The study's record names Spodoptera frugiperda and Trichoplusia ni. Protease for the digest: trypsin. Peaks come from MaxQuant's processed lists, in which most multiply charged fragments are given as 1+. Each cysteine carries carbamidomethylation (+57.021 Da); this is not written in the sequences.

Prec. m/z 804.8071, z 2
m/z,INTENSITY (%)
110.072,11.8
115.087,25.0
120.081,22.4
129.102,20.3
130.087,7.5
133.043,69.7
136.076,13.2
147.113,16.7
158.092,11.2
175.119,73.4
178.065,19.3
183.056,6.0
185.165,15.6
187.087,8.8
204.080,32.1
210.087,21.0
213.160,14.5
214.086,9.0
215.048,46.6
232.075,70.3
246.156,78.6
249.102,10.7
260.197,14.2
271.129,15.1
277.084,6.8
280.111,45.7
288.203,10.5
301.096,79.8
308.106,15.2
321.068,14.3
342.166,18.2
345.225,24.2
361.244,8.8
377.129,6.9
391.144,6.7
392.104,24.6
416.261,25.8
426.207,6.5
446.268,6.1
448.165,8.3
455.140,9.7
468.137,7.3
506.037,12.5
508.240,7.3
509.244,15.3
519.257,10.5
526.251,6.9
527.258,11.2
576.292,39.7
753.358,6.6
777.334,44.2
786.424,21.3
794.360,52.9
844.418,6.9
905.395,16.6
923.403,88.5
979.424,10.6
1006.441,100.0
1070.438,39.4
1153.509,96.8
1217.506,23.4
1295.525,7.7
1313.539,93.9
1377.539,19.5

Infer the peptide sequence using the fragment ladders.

Taking the precursor at m/z 804.8071 with its charge of 2+, we get a neutral mass of 1607.600 Da.

y series, reading in from the C-terminus, initial value water plus a proton (19.018):
y1 175.119: +156.101 = R
y2 246.156: +71.037 = A
y3 345.225: +99.069 = V
y4 416.261: +71.036 = A
y5 576.292: +160.031 = C(+57.02)
y? 794.360: +218.068 = a gap that could be A + M(+15.99), or M + S
y? 923.403: +129.043 = E
y? 1070.438: +147.035 = M(+15.99)
y? 1217.506: +147.068 = F
y? 1377.539: +160.033 = C(+57.02)
Spacing between the final y ion and MH+: 231.07 = a gap that could be A + C(+57.02)

Reading from the N-terminal end, the b series starts at a proton (1.007):
b2 232.075: +231.068 = a gap that could be A + C(+57.02)
b3 392.104: +160.029 = C(+57.02)

What the steps support is (231.068 Da)CFM(ox)E(218.068 Da)CAVAR; they leave the rest open.

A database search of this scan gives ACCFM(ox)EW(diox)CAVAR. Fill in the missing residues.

Gap 231.068 -> AC(cam) (231.068)
Gap 218.068 -> W(diox) (218.069)
Total: 1607.599 Da calculated, 1607.600 Da from the precursor.

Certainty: fairly high
Fragment assignments:
m/z 120.08: immonium F
m/z 133.04: immonium C(cam)
m/z 158.09: y1-NH3+
m/z 175.12: y1+
m/z 204.08: a2+
m/z 232.08: b2+
m/z 246.16: y2+
m/z 277.08: M(ox)E internal
m/z 280.11: CF-CO internal
m/z 308.11: CF internal
m/z 321.07: CC internal
m/z 345.23: y3+
m/z 392.10: b3+
m/z 416.26: y4+
m/z 455.14: CFM(ox) internal
m/z 468.14: CCF internal
m/z 576.29: y5+
m/z 777.33: y6-NH3+
m/z 794.36: y6+
m/z 905.40: y7-H2O+
m/z 923.40: y7+
m/z 1006.44: y8-CH4SO+
m/z 1070.44: y8+
m/z 1153.51: y9-CH4SO+
m/z 1217.51: y9+
m/z 1313.54: y10-CH4SO+
m/z 1377.54: y10+